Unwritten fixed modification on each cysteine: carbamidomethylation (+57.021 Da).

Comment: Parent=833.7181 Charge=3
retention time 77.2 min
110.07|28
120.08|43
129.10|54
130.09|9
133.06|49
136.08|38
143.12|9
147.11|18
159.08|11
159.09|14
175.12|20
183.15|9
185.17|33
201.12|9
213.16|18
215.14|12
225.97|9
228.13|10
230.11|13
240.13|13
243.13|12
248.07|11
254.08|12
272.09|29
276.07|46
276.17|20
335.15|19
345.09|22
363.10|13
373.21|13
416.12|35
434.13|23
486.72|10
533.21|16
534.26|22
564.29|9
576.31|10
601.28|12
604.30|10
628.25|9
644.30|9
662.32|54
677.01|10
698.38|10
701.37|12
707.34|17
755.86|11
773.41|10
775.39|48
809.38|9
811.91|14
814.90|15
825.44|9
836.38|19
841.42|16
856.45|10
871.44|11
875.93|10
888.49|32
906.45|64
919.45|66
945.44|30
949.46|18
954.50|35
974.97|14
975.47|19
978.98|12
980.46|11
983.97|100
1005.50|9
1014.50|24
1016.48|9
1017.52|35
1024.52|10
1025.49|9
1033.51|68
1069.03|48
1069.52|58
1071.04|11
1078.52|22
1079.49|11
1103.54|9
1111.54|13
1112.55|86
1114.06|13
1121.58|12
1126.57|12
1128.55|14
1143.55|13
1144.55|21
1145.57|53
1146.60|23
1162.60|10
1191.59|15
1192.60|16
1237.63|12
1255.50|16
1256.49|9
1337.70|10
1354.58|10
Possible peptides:
1. DCSAVESQLQDVQELLQEETR with a sodium ion in place of a proton (+21.982 Da); the site is not settled: high
Matched peaks: int(SA) (159.08); y1 (175.12); int(EL-CO) (215.14); int(VQ) (228.13); int(EL) (243.13); a2 (248.07); b2 (276.07); y2 (276.17); b3-H2O (345.09); b3 (363.10); b4-H2O (416.12); b4 (434.13); b5 (533.21); y4 (534.26); y9-H2O^2 (564.29); y5-H2O (644.30); y5 (662.32); y6 (775.39); y13^2 (811.91); y7-NH3 (871.44); y14^2 (875.93); y7 (888.49); y15^2 (919.45); y16-H2O^2 (974.97); y16-NH3^2 (975.47); y16^2 (983.97); y8 (1017.52); y17^2 (1033.51); y18^2 (1069.03); y19-H2O^2 (1103.54); y19^2 (1112.55); y9-NH3 (1128.55); y9 (1145.57); b11 (1255.50)

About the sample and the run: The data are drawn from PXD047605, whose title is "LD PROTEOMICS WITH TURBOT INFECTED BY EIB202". The sample originates from Scophthalmus maximus. Sample conditions: material: liver lipid droplets; time: 48 hours post-injection; treatment: PBS injection (control). The digesting enzyme was trypsin. Spectra from Q Exactive HF, fragmentation method HCD.